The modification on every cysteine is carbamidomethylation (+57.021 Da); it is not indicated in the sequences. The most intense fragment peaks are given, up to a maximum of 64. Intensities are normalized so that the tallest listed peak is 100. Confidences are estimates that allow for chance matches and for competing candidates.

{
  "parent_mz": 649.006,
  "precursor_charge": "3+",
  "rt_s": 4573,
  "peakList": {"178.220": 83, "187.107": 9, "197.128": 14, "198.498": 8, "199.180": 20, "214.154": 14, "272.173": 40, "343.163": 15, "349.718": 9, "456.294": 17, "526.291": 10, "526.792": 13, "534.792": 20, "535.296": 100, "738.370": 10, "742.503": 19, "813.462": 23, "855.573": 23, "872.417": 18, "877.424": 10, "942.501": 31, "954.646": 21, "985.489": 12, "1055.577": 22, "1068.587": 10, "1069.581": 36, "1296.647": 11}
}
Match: QLLDSEGFLEDK(+114.04)ALPR
Confidence: 0.90
Modified residues: a diglycine remnant of ubiquitin on K12
Chemical formula: C85H137N23O29
Calculated mass: 1943.9953 Da
Cleavages seen: 7 of 15
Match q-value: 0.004
Protein: TBC1 domain family member 9B (TBC1D9B, Q66K14)
Taxon: Homo sapiens
Neutral mass: 1943.996 Da
Annotated peaks:
272.17 y2
456.29 y4
349.72 y5^2+
813.46 y6
942.50 y7
1055.58 y8
738.37 y12^2+
872.42 b8-H2O
985.49 b9-H2O
877.42 b15-NH3^2+
214.15 a2

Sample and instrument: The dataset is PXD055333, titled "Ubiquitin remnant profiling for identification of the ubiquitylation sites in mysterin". Organism(s): Homo sapiens. Sample details: strain: HEK293T; material: cells; genotype: mysterin wild type overexpression; extract: K-ε-GG ubiquitin remnant peptide enrichment. Digestion enzyme: trypsin. Acquisition details: instrument Orbitrap Fusion Lumos, fragmentation HCD.